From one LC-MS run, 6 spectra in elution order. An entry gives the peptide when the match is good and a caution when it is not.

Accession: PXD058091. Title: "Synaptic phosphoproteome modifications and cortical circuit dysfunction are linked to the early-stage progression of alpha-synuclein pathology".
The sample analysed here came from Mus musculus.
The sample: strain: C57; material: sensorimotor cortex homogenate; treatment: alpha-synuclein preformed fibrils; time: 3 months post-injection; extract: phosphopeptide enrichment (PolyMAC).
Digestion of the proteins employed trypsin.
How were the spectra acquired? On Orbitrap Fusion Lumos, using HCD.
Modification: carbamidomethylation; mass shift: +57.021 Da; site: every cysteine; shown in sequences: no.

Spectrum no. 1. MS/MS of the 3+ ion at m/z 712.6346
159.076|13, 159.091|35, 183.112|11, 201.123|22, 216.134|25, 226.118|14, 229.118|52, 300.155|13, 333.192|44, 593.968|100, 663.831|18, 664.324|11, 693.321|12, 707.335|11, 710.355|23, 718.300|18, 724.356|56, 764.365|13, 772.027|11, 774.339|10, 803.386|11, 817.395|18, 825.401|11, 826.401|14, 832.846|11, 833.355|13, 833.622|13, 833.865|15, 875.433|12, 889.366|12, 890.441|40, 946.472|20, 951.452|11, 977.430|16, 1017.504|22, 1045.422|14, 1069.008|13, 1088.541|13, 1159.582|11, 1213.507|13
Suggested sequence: LAAGAESPQPASGNS[Phospho]PSEDDR [55%]
Observed mass: 2134.882 Da
Matched peaks:
718.30 y(6)
825.40 b(9)
1045.42 y(10)-H3PO4
1213.51 y(12)-H3PO4

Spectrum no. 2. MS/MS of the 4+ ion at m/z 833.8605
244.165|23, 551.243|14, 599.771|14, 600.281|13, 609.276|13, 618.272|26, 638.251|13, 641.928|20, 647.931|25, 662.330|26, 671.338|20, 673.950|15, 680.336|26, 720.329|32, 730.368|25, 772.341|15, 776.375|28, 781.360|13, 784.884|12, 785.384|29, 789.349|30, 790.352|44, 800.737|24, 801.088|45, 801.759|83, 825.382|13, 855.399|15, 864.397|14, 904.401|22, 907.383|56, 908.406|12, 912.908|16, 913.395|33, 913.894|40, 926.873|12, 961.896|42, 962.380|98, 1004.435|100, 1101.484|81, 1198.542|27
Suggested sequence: QQSQPTKES[Phospho]S[Phospho]PPREEAPPPPPPTEDSCAK [20%]; or QQS[Phospho]QPTKESS[Phospho]PPREEAPPPPPPTEDSCAK [20%]; or QQSQPT[Phospho]KESS[Phospho]PPREEAPPPPPPTEDSCAK [10%]; or QQS[Phospho]QPTKES[Phospho]SPPREEAPPPPPPTEDSCAK [5%]
Observed mass: 3331.413 Da
Matched peaks for the first candidate:
907.38 y(8)
1004.44 y(9)
1101.48 y(10)
551.24 y(10)²⁺
1198.54 y(11)
599.77 y(11)²⁺
926.87 b(15)-NH3²⁺
961.90 b(16)-H2O²⁺
962.38 b(16)-NH3²⁺
680.34 internal-PPREEA

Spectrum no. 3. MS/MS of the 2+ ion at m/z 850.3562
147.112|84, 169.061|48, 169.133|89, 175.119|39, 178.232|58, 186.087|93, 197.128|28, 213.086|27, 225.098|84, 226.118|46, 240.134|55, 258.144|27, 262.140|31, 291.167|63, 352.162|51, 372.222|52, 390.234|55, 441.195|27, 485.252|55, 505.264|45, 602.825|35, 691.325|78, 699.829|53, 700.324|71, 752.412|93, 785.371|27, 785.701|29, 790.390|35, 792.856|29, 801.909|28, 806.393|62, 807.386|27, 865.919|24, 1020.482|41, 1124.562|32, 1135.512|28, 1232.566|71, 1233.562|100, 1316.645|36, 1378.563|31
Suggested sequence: GQTT[Phospho]PDTEVADDVGSK [70%]; or GQT[Phospho]TPDTEVADDVGSK [30%]
Protein: Dystrophin-related protein 2 (Drp2, Q05AA6); Observed mass: 1698.698 Da
Matched peaks for the first candidate:
147.11 y(1)
291.17 y(3)
390.23 y(4)
505.26 y(5)
691.33 y(7)
790.39 y(8)
1020.48 y(10)
1135.51 y(11)
1232.57 y(12)
186.09 b(2)
372.22 y(4)-H2O
169.06 b(2)-NH3
1233.56 y(12)+i

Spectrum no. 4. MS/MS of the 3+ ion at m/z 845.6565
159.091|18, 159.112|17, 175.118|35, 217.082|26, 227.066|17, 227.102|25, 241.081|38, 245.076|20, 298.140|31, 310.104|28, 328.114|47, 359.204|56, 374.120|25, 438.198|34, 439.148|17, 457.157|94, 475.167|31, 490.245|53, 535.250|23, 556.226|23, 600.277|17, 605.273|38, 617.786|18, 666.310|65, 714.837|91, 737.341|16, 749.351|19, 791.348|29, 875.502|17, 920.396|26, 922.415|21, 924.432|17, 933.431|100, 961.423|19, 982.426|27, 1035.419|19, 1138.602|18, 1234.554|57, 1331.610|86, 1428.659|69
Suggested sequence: S[Phospho]VDTSVQTDDEDQDEWDMPSR [35%]; or SVDTS[Phospho]VQTDDEDQDEWDMPSR [30%]; or SVDT[Phospho]SVQTDDEDQDEWDMPSR [15%]; or SVDTSVQT[Phospho]DDEDQDEWDMPSR [5%]
Protein: Protein piccolo (Pclo, Q9QYX7); Observed mass: 2533.948 Da
Matched peaks for the first candidate:
175.12 y(1)
359.20 y(3)
490.25 y(4)
605.27 y(5)
791.35 y(6)
920.40 y(7)
1035.42 y(8)
159.09 imm. W

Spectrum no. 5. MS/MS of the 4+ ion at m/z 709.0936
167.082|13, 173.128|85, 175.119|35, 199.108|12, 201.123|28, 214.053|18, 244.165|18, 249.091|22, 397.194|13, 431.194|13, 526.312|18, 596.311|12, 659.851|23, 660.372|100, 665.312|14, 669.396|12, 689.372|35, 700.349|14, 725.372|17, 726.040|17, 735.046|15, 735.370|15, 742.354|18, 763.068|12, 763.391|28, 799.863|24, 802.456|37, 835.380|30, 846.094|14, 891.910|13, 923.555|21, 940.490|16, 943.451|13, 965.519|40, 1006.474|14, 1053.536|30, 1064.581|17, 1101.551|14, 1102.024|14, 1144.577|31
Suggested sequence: TVTM[Oxidation]IS[Phospho]PEDEQKGEKVYLYTHLR [75%]; or TVT[Phospho]M[Oxidation]ISPEDEQKGEKVYLYTHLR [10%]
Observed mass: 2832.345 Da
Matched peaks for the first candidate:
175.12 y(1)
526.31 y(4)
689.37 y(5)
802.46 y(6)
965.52 y(7)
1064.58 y(8)
201.12 b(2)
431.19 b(4)-H2O
173.13 a(2)

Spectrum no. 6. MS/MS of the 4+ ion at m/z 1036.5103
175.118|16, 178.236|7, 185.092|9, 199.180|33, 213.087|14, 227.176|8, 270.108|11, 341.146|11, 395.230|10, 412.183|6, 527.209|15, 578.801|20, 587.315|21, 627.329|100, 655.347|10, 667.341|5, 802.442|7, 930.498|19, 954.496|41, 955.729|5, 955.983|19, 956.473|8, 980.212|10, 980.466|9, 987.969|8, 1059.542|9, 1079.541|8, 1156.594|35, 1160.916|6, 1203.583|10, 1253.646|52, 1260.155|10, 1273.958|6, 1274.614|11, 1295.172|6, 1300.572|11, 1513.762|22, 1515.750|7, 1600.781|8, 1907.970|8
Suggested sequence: LLPDGAADGSFYLHS[Phospho]PEGLSKPPLSPYPPEGASKPLSDR [65%]; or LLPDGAADGS[Phospho]FYLHSPEGLSKPPLSPYPPEGASKPLSDR [20%]
Protein: Calmodulin-regulated spectrin-associated protein 3 (Camsap3, Q80VC9); Observed mass: 4142.012 Da
Matched peaks for the first candidate:
175.12 y(1)
587.32 y(5)
802.44 y(7)
930.50 y(9)
1059.54 y(10)
1156.59 y(11)
578.80 y(11)²⁺
1253.65 y(12)
627.33 y(12)²⁺
1513.76 y(14)
1600.78 y(15)
1907.97 y(18)
954.50 y(18)²⁺
1260.16 y(24)²⁺
227.18 b(2)
199.18 a(2)
185.09 internal-SP
213.09 internal-PD
270.11 internal-PDG
341.15 internal-PDGA
395.23 internal-PPLS
412.18 internal-PDGAA
527.21 internal-PDGAAD
655.35 internal-PPLSPY